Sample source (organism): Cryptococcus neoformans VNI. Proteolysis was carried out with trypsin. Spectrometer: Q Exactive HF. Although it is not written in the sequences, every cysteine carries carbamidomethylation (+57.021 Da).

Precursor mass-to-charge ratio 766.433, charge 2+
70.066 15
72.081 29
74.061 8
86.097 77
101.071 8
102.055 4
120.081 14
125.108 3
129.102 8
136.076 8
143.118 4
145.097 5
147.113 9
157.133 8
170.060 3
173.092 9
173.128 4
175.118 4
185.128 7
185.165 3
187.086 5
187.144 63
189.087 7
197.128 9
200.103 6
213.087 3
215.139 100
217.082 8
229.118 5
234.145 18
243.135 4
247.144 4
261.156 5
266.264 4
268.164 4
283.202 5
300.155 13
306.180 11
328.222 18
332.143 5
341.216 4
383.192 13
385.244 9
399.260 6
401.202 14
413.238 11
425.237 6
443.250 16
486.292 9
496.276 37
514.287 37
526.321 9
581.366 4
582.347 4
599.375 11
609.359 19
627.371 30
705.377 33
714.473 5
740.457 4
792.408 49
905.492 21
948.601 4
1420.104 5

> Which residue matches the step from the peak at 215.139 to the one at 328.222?
It works out to 113.083, which fits leucine or isoleucine (L/I) (residue mass 113.084).

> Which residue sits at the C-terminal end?
Lysine, K.

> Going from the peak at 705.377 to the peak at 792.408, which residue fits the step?
For a gap of 87.031, the match is serine (S), with residue mass 87.032.

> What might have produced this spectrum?
TLLDAILSPSSTVSK (prob. 0.99)

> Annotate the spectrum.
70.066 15 imm. P
72.081 29 imm. V
74.061 8 a1
86.097 77 imm. L/I
101.071 8 ?
102.055 4 ?
120.081 14 ?
125.108 3 ?
129.102 8 y1-18
136.076 8 ?
143.118 4 ?
145.097 5 ?
147.113 9 y1
157.133 8 AI-28 internal
170.060 3 ?
173.092 9 ?
173.128 4 ?
175.118 4 ?
185.128 7 AI internal
185.165 3 ?
187.086 5 ?
187.144 63 a2
189.087 7 ST internal
197.128 9 b2-18
200.103 6 ?
213.087 3 ?
215.139 100 b2
217.082 8 ?
229.118 5 LD internal
234.145 18 y2
243.135 4 ?
247.144 4 ?
261.156 5 ?
266.264 4 ?
268.164 4 ?
283.202 5 ?
300.155 13 LDA internal
306.180 11 ?
328.222 18 b3
332.143 5 ?
341.216 4 ?
383.192 13 ?
385.244 9 AILS internal
399.260 6 ?
401.202 14 ?
413.238 11 LLDA internal
425.237 6 b4-18
443.250 16 b4
486.292 9 a5
496.276 37 b5-18
514.287 37 b5
526.321 9 ?
581.366 4 ?
582.347 4 ?
599.375 11 a6
609.359 19 b6-18
627.371 30 b6
705.377 33 y7
714.473 5 ?
740.457 4 b7
792.408 49 y8
905.492 21 y9
948.601 4 ?
1420.104 5 ?

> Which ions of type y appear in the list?
y1, y2, y7, y8 and y9.

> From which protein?
Sterol-4alpha-carboxylate 3-dehydrogenase (Decarboxylating) (CNAG_04605, J9W0N0), residues 100 to 114; number of other genes with the same peptide: 1.

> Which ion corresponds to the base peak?
The signal at m/z 215.139 is annotated b2: the first 2 residues (TL), charge 1+.

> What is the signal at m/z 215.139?
At m/z 215.139 the ion is b2, which denotes the first 2 residues (TL), charge 1+.